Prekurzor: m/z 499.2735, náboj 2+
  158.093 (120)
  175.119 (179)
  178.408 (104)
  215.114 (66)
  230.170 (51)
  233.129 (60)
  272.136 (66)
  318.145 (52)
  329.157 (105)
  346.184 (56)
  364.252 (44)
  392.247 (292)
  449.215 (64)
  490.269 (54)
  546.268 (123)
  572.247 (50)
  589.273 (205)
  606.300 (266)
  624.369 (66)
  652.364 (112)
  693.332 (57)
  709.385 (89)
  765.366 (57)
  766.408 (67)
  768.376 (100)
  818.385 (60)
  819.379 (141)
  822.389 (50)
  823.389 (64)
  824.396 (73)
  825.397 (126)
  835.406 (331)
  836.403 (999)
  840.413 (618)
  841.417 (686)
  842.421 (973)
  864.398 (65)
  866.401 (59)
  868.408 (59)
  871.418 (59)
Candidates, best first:
1) (tmtpro)-SPYGGGR (98%)
Chemical formula: C37[13C]7H69N11[15N]2O13; Intensity explained: 27%; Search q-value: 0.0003; Neutral mass: 996.532 Da; Order not fixed by the main ion series: P2-Y3
Identified fragments: 158.093 = y1-NH3, 175.119 = y1, 215.114 = y2-NH3, 272.136 = y3-NH3, 318.145 = internal PYG, 329.157 = y4-NH3, 346.184 = y4, 364.252 = a1, 392.247 = b1, 490.269 = prec-H2O++, 589.273 = y6-NH3, 606.300 = y6, 624.369 = a3, 652.364 = b3, 709.385 = b4, 766.408 = b5

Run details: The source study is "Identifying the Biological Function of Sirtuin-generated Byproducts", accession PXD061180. Sample from Homo sapiens. The sample was digested using trypsin. Tandem mass spectra were obtained on Orbitrap Fusion Lumos by means of HCD fragmentation.